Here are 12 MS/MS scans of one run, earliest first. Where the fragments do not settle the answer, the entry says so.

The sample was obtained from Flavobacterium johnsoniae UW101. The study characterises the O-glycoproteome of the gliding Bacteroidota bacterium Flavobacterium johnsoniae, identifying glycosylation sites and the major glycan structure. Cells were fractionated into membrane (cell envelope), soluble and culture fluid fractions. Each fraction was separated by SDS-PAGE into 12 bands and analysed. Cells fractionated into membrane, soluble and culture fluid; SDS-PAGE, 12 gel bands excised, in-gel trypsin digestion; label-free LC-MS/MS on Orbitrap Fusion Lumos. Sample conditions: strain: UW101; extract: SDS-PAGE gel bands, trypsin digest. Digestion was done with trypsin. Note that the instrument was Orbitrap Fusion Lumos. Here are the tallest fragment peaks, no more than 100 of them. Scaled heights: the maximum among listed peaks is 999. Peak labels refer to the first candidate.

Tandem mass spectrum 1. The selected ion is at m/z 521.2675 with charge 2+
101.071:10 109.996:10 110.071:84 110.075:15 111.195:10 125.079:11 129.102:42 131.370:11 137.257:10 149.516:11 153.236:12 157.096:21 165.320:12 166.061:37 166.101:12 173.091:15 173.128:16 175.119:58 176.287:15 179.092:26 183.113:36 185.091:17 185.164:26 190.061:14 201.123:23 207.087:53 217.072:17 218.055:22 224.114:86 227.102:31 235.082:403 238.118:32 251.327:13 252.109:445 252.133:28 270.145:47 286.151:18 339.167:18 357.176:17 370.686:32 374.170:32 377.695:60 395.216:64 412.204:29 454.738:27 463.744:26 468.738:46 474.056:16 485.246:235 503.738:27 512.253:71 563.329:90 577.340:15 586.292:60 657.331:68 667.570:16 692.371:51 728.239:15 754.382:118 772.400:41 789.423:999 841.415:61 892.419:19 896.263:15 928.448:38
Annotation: 175.119 y1; 563.329 y4; 692.371 y5; 789.423 y6; 395.216 y6^2; 463.744 y7^2; 252.109 b2; 286.151 y2-NH3; 772.400 y6-NH3; 454.738 y7-H2O^2; 235.082 b2-NH3; 224.114 a2; 512.253 precursor-NH3^2; 227.102 int PE; 374.170 int PEF; 101.071 imm(Q); 110.071 imm(H)
Match: NHPEFIQR picked at isotope +1, probability 0.99

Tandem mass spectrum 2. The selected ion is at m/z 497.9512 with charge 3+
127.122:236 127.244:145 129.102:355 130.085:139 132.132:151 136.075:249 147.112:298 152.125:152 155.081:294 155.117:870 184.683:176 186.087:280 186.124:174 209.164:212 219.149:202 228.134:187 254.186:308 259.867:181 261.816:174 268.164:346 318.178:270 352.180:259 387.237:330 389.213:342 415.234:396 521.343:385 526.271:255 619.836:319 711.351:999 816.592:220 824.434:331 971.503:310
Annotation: 147.112 y1; 318.178 y4; 389.213 y5; 526.271 y6; 711.351 y8; 824.434 y9; 971.503 y10; 619.836 y13^2; 155.117 b1; 254.186 b2; 521.343 b5; 129.102 y1-H2O; 130.085 y1-NH3; 186.124 y2-H2O; 127.122 a1; 155.081 int PG; 186.087 int GQ; 268.164 int PGL; 415.234 int PGLF
Match: (+26)-KVPGLFIGQHAGGGK, probability 0.90

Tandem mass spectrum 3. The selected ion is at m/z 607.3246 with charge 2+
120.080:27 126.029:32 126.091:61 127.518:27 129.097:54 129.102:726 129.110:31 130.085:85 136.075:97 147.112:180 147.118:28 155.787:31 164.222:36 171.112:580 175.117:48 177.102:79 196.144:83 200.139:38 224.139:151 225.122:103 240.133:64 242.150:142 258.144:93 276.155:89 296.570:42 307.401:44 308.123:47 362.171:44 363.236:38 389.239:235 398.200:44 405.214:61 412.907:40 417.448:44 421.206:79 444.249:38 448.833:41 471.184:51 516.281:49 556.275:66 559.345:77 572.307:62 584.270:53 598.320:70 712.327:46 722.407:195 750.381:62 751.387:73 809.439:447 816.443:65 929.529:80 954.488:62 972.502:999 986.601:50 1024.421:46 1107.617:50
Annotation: 147.112 y1; 276.155 y2; 389.239 y3; 559.345 y5; 722.407 y6; 809.439 y7; 972.502 y8; 242.150 b2; 405.214 b3; 712.327 b6; 129.102 y1-H2O; 130.085 y1-NH3; 258.144 y2-H2O; 954.488 y8-H2O; 224.139 b2-H2O; 225.122 b2-NH3; 598.320 precursor-H2O^2; 171.112 int GI; 308.123 int SYG; 421.206 int SYGI; 471.184 int YSYG; 136.075 imm(Y)
Match: (ac)-AKYSYGILEK, probability 0.85 or another sequence or form, probability 0.15

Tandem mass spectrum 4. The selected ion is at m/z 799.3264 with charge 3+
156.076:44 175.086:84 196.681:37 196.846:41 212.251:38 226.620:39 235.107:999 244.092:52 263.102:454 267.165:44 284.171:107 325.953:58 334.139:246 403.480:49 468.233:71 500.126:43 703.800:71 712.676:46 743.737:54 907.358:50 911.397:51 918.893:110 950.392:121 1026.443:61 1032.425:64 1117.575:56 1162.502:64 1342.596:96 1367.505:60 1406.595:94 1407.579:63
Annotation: 284.171 y2; 911.397 y6; 1162.502 y8; 1406.595 y10; 703.800 y10^2; 950.392 y14^2; 263.102 b2; 334.139 b3; 468.233 y3-H2O; 1342.596 y10-CH4SO; 235.107 a2; 244.092 int NE
Match: DFAYSYNEPM(ox)HNDYFW(ox)HK, probability 0.35 or another sequence or form, probability 0.65

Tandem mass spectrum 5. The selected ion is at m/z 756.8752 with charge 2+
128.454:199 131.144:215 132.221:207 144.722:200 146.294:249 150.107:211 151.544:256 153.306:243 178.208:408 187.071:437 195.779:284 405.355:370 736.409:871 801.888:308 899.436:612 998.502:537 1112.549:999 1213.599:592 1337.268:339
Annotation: 736.409 y6; 899.436 y7; 998.502 y8; 1112.549 y9; 1213.599 y10; 187.071 b2
Match: DALTNVM(diox)PHVEVR, probability 0.90

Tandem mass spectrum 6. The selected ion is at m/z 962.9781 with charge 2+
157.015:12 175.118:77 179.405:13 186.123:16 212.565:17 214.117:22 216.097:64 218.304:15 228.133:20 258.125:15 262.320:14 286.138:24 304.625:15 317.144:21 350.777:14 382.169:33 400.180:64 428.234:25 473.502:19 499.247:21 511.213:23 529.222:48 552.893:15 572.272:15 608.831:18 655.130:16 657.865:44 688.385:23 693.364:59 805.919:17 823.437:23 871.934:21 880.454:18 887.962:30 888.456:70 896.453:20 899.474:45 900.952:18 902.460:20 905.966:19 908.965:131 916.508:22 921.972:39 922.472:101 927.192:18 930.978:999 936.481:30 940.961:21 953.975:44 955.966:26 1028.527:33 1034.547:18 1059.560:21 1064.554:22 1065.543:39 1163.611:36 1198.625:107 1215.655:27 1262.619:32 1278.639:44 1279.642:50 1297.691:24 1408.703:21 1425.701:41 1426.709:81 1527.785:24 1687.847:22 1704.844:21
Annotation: 693.364 y5; 936.481 y7; 1064.554 y8; 1163.611 y9; 1278.639 y10; 1425.701 y11; 286.138 b3; 400.180 b4; 499.247 b5; 896.453 y15-NH3^2; 382.169 b4-H2O; 953.975 precursor-NH3^2; 1279.642 y10 M+1; 1426.709 y11 M+1
Match: DGINVFDVQKDNREFK picked at isotope +1, probability 0.90

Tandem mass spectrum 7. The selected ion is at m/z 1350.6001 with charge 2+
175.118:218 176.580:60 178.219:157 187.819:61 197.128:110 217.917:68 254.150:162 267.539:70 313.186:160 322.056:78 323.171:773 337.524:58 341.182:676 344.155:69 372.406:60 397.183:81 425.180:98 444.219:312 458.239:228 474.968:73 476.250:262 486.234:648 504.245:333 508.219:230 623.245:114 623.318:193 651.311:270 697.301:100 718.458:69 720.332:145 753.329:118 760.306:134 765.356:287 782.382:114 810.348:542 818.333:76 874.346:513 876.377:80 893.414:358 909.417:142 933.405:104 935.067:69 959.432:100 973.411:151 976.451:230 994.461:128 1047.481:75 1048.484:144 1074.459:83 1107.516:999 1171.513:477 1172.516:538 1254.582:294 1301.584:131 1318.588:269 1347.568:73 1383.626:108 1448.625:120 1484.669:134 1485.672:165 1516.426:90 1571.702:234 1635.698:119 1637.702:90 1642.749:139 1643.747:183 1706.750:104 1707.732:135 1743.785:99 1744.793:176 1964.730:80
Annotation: 175.118 y1; 508.219 y4; 623.245 y5; 760.306 y6; 874.346 y8; 973.411 y9; 1074.459 y10; 1171.513 y11; 1318.588 y12; 1635.698 y15; 1706.750 y16; 197.128 b2; 254.150 b3; 341.182 b4; 504.245 b5; 651.311 b6; 765.356 b7; 893.414 b8; 994.461 b9; 444.219 y4-CH4SO; 753.329 y7-CH4SO; 810.348 y8-CH4SO; 909.417 y9-CH4SO; 1107.516 y11-CH4SO; 1254.582 y12-CH4SO; 1383.626 y13-CH4SO; 1484.669 y14-CH4SO; 1571.702 y15-CH4SO; 1642.749 y16-CH4SO; 1743.785 y17-CH4SO; 959.432 y18-H2O^2; 323.171 b4-H2O; 486.234 b5-H2O; 876.377 b8-NH3; 976.451 b9-H2O; 1047.481 b10-H2O; 1048.484 b10-NH3; 313.186 a4; 476.250 a5; 623.318 a6; 344.155 int NQT; 425.180 int YFN; 1172.516 y11 M+1; 1485.672 y14-CH4SO M+1; 1643.747 y16-CH4SO M+1; 1744.793 y17-CH4SO M+1
Match: (+26)-LGGSYFNQTASTEFPTVGGHDAM(ox)DR, probability 0.90

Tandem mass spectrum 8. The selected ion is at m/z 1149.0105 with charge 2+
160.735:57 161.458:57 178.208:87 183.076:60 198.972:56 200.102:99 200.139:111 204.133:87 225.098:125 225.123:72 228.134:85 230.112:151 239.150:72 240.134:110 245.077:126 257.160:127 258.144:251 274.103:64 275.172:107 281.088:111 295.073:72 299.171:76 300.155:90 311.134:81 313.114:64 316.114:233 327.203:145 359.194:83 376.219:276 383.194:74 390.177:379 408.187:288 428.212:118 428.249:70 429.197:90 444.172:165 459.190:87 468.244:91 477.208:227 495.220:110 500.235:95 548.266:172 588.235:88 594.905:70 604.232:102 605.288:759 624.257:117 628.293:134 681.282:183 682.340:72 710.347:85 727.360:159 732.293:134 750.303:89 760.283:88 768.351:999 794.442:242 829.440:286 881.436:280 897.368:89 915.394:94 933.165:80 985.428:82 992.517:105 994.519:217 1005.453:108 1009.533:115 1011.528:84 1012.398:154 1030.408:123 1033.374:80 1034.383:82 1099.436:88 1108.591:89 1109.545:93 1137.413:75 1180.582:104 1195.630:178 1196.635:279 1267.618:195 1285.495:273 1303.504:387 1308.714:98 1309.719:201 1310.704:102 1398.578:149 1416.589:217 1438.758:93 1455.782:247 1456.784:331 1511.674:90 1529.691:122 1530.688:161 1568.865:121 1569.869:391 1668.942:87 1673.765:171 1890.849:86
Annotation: 275.172 y2; 376.219 y3; 548.266 y5; 605.288 y6; 768.351 y7; 881.436 y8; 994.519 y9; 1109.545 y10; 1180.582 y11; 1267.618 y12; 1673.765 y16; 408.187 b3; 495.220 b4; 624.257 b5; 681.282 b6; 1030.408 b9; 1303.504 b12; 1416.589 b13; 257.160 y2-H2O; 258.144 y2-NH3; 359.194 y3-NH3; 390.177 b3-H2O; 477.208 b4-H2O; 750.303 b7-H2O; 897.368 b8-H2O; 1012.398 b9-H2O; 1099.436 b10-H2O; 1285.495 b12-H2O; 1398.578 b13-H2O; 1511.674 b14-H2O; 225.098 int HS; 230.112 int TQ; 274.103 int SEG; 300.155 int ADL
Match: (ac)-LDHSEGSFDSADLIYGGDTQK, probability 0.80 or another sequence or form, probability 0.20

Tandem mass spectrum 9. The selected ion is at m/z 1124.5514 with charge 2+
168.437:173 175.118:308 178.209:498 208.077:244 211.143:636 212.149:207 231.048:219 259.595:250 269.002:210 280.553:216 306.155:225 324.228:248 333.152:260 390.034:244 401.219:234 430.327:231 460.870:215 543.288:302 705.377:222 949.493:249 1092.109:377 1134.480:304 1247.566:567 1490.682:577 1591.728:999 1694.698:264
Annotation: 175.118 y1; 1134.480 y9; 1247.566 y10; 1490.682 y13; 1591.728 y14; 333.152 b3; 543.288 b5; 324.228 int PLI
Match: FGQPLITGSVLTFEHSENDR picked at isotope +1, probability 0.90

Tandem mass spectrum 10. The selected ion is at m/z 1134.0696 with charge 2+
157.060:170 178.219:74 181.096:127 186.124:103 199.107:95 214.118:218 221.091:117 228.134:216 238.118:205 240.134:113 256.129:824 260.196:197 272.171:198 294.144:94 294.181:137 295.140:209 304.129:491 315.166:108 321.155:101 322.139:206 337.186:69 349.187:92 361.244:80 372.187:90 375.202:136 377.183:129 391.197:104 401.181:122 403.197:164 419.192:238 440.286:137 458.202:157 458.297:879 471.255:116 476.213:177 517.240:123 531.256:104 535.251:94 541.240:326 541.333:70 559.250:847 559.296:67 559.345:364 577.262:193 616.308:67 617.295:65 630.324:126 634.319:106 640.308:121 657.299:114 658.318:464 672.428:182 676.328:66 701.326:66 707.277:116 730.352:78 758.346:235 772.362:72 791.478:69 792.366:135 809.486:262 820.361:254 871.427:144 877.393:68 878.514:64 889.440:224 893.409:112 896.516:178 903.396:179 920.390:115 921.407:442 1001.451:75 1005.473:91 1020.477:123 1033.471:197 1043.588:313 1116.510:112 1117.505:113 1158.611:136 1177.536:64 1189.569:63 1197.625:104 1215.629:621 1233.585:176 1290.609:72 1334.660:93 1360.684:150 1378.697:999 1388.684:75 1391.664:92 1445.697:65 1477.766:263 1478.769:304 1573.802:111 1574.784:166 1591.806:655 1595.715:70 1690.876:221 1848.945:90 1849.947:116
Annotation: 260.196 y2; 361.244 y3; 458.297 y4; 559.345 y5; 672.428 y6; 809.486 y7; 896.516 y8; 1043.588 y9; 1158.611 y10; 1215.629 y11; 1378.697 y12; 1477.766 y13; 1591.806 y14; 1690.876 y15; 1848.945 y17; 157.060 b2; 256.129 b3; 419.192 b4; 476.213 b5; 577.262 b6; 676.328 b7; 889.440 b9; 1595.715 b15; 440.286 y4-H2O; 541.333 y5-H2O; 791.478 y7-H2O; 878.514 y8-H2O; 1197.625 y11-H2O; 1360.684 y12-H2O; 1573.802 y14-H2O; 1574.784 y14-NH3; 238.118 b3-H2O; 401.181 b4-H2O; 458.202 b5-H2O; 559.250 b6-H2O; 658.318 b7-H2O; 772.362 b8-H2O; 871.427 b9-H2O; 228.134 a3; 391.197 a4; 181.096 int TP-H2O; 186.124 int VN-CO; 199.107 int TP; 214.118 int VN; 221.091 int YG; 304.129 int YGT-H2O; 315.166 int TVN; 322.139 int YGT; 372.187 int GTVN; 377.183 int NVY; 1478.769 y13 M+1; 1849.947 y17 M+1
Match: (ac)-GGVYGTVNVYGDFSHLTPTIK, probability 0.80 or another sequence or form, probability 0.20

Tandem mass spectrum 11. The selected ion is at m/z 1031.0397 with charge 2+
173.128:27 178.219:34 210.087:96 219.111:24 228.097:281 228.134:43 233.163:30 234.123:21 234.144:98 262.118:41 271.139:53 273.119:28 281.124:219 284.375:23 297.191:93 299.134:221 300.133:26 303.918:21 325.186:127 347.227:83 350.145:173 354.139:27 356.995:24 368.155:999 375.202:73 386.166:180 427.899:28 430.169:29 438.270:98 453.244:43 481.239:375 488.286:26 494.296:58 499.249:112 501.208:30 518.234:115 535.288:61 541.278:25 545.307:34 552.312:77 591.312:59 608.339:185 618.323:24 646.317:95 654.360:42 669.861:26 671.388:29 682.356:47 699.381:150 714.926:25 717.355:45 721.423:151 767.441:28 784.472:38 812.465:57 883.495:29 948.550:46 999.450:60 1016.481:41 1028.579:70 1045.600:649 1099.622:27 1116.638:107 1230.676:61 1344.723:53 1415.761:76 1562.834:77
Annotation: 234.144 y2; 347.227 y3; 494.296 y4; 608.339 y5; 721.423 y6; 948.550 y9; 1045.600 y10; 1116.638 y11; 1230.676 y12; 1344.723 y13; 1415.761 y14; 1562.834 y15; 228.097 b3; 299.134 b4; 386.166 b5; 499.249 b6; 646.317 b7; 717.355 b8; 1016.481 b11; 591.312 y5-NH3; 1028.579 y10-NH3; 699.381 y14-H2O^2; 210.087 b3-H2O; 281.124 b4-H2O; 368.155 b5-H2O; 481.239 b6-H2O; 999.450 b11-NH3; 271.139 a4; 618.323 a7; 219.111 int FA; 228.134 int IN; 234.123 int NF-CO; 262.118 int NF; 325.186 int PGGI; 375.202 int INF; 438.270 int PGGII; 488.286 int IINF; 552.312 int PGGIIN
Match: (+26)-GGSASIFANNAPGGIINFISK, probability 0.90

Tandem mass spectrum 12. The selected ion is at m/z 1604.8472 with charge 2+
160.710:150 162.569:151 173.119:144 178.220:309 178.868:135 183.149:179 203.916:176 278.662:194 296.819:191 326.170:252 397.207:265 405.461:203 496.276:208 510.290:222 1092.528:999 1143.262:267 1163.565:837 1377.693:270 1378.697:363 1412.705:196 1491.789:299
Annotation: 1092.528 y10; 1163.565 y11; 1377.693 y13; 510.290 b5; 183.149 a2; 326.170 int PID; 397.207 int PIDA; 496.276 int PIDAV; 1378.697 y13 M+1
Match: LPIDAVPDITNNQVQVITIAPSFGATDIER picked at isotope +1, probability 0.60 or another sequence or form, probability 0.40